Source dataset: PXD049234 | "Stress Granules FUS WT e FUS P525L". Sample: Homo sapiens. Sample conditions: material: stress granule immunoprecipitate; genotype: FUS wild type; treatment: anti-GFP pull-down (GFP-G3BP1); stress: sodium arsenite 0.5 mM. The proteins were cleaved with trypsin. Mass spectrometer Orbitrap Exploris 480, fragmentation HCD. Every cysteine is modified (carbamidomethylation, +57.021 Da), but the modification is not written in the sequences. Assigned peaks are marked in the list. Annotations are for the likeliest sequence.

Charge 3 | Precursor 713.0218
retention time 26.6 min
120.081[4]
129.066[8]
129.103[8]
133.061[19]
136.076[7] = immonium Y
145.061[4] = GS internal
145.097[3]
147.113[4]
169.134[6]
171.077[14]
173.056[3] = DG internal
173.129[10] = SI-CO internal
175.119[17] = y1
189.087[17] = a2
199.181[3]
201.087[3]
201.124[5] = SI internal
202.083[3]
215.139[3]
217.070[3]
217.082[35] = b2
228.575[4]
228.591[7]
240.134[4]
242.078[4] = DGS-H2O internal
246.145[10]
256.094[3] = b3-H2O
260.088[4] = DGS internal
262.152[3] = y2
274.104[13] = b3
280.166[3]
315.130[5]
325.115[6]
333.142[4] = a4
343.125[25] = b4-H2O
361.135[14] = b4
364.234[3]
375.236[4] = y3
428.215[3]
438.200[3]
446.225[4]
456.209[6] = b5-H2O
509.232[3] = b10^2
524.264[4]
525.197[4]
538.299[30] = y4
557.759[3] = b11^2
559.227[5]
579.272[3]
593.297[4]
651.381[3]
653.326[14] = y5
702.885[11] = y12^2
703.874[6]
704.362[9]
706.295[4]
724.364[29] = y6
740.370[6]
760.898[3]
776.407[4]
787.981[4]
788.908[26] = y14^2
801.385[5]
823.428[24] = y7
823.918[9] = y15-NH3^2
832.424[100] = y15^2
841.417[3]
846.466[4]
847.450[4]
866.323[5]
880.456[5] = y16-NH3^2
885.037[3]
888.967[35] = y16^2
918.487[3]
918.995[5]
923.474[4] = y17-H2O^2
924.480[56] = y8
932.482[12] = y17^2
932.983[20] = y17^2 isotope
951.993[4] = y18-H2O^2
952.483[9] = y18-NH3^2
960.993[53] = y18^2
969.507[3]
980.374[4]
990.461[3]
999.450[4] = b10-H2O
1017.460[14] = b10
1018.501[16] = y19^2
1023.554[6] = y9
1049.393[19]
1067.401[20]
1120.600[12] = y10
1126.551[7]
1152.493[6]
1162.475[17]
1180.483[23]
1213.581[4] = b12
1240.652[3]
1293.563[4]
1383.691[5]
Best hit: TDGSISGDRQPVTVADYISR
Confidence in the match: confident, 99%
Mods: none; Calculated mass: 2136.0447 Da; Error: -0.5 ppm; Share of listed intensity explained: 67%; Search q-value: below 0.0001; From protein: RNA-binding protein FXR2 (FXR2, P51116); Position in protein: 598-617; Protein's organism: Homo sapiens; Measured neutral mass: 2136.044 Da; Order taken from the database: G7-D8, R9-Q10